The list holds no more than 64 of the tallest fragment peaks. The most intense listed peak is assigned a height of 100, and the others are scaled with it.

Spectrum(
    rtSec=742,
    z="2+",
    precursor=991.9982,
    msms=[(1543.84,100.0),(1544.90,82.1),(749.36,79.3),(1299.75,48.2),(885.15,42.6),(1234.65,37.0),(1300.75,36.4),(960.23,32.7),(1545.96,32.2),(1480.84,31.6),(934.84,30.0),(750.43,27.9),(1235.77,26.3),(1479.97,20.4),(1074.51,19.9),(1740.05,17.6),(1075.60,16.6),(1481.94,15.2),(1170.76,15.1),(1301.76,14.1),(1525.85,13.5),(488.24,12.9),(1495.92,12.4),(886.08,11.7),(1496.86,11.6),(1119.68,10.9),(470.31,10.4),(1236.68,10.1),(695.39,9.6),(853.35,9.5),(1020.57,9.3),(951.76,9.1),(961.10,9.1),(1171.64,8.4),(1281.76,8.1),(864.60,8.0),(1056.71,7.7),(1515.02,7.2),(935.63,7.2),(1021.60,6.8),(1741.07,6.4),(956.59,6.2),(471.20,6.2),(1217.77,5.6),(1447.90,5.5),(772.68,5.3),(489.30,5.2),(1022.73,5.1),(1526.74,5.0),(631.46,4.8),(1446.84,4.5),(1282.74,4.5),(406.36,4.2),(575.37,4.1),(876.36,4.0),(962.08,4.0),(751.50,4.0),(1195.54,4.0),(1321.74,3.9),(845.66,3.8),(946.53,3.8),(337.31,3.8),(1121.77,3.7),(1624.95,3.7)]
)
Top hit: DVPKPM[Oxidation]PQPIDSSSPFPK
How sure: confident, 99%
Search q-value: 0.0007
Species: Rattus norvegicus
Observed mass: 1981.982 Da
Annotation:
1543.84 → y14
1544.90 → y14 M+1
749.36 → y7
1299.75 → y12
885.15 → y16^2+
1234.65 → b11
1300.75 → y12 M+1
934.84 → y17^2+
750.43 → y7 M+1
1235.77 → b11 M+1
1074.51 → y10
1740.05 → b16
1075.60 → y10 M+1
1525.85 → y14-H2O
488.24 → y4
1495.92 → b14
1496.86 → b14 M+1
1119.68 → b10
470.31 → y4-H2O
1281.76 → y12-H2O
864.60 → y8
1056.71 → y10-H2O
1741.07 → b16 M+1
1217.77 → b11-NH3
772.68 → y14^2+
1446.84 → y13
575.37 → y5
1321.74 → b12

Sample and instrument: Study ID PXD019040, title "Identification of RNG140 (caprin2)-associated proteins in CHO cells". This sample is of Rattus norvegicus origin. The peptides result from digestion with trypsin. The mass spectrometer was LTQ Orbitrap Elite. Fragment tolerance: 0.5 m/z.